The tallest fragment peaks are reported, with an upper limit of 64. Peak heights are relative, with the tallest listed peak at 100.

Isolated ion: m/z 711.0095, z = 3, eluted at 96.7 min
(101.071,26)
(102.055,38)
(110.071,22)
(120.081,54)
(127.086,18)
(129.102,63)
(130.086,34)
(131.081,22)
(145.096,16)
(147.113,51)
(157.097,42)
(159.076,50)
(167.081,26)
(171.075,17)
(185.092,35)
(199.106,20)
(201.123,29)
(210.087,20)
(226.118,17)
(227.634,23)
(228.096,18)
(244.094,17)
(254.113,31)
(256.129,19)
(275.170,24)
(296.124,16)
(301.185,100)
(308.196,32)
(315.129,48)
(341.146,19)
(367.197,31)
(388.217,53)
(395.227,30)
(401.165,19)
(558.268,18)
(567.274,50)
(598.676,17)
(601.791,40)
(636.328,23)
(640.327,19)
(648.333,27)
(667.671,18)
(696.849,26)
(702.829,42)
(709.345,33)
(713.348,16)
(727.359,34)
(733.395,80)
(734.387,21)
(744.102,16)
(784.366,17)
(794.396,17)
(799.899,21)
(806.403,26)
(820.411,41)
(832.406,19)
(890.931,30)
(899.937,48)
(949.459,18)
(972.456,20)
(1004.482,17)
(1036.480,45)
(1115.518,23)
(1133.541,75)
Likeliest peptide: ASSSPPLSPSSPSESPTFSPGK - firm
Modified residues: none | Chemical formula: C92H143N23O35 | Precursor error: -2.4 ppm | Intensity explained: 73% | Bonds covered: 13 of 21 | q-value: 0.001 | Protein's organism: Homo sapiens | Precursor neutral mass: 2130.007 Da | Termini: one end was not made by the enzyme | Residues the ladder does not order: A1-S2, P5-L7, P9-S11, T17-F18, P20-G21
Fragment matches: immonium E (102.06); immonium F (120.08); y1-H2O (129.10); y1-NH3 (130.09); a2 (131.08); y1 (147.11); int SP-CO (157.10); b2 (159.08); int SP-H2O (167.08); int SP (185.09); int PT (199.11); int LS (201.12); b3-H2O (228.10); y3 (301.19); int PPL (308.20); b4-H2O (315.13); y7^2+ (367.20); y4 (388.22); int SPPL (395.23); int SPSE (401.17); y11-H2O^2+ (558.27); y11^2+ (567.27); y12-H2O^2+ (601.79); y6 (636.33); b7 (640.33); y14^2+ (702.83); b8-H2O (709.35); b8 (727.36); y7 (733.40); b9-H2O (806.40); y8 (820.41); y18-H2O^2+ (890.93); y18^2+ (899.94); y9 (949.46); y10 (1036.48); y11-H2O (1115.52); y11 (1133.54)

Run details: The material is from Homo sapiens. Sample conditions: material: brain; extract: sarkosyl-insoluble fraction; method: label-free LC-MS/MS, Q Exactive Plus. The protease used was trypsin. MS/MS fragmentation: HCD.